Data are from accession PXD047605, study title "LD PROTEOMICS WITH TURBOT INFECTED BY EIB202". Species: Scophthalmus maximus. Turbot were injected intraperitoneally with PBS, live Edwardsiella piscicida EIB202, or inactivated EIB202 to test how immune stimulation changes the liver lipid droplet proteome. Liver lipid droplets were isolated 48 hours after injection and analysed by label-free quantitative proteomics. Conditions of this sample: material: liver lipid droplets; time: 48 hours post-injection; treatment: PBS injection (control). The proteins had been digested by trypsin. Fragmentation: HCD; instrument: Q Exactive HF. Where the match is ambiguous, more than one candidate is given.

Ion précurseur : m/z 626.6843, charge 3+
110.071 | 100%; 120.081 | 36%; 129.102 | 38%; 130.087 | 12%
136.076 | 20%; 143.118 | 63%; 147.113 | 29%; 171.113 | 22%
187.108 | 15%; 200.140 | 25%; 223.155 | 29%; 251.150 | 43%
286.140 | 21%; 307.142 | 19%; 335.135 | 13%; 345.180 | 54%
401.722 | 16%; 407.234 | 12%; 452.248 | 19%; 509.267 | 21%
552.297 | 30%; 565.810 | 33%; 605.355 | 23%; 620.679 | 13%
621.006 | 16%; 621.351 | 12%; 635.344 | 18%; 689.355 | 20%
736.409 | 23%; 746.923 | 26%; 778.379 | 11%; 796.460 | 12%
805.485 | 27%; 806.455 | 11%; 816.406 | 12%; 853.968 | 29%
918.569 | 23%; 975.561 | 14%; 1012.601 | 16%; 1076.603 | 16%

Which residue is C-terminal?
Lysine, written K.

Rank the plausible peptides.
HLGPFHLTNLLLDLM[Oxidation]K
Match confidence: 0.99

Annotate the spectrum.
y1 147.113, y3 407.234, y5 635.344, y8 975.561, y9 1076.603, b2 251.150, b5 552.297, b6 689.355, b6²⁺ 345.180, b7²⁺ 401.722, b8²⁺ 452.248, b9²⁺ 509.267, b10²⁺ 565.810, b13²⁺ 736.409, y1-H2O 129.102, y1-NH3 130.087, y9-CH4SO 1012.601, a2 223.155, p-H2O³⁺ 620.679, p-NH3³⁺ 621.006, int LG-CO 143.118, int LG 171.113, H immonium 110.071, F immonium 120.081

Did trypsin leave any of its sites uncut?
No missed sites.

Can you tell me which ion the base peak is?
m/z 110.071 corresponds to H immonium, i.e. the immonium ion of histidine.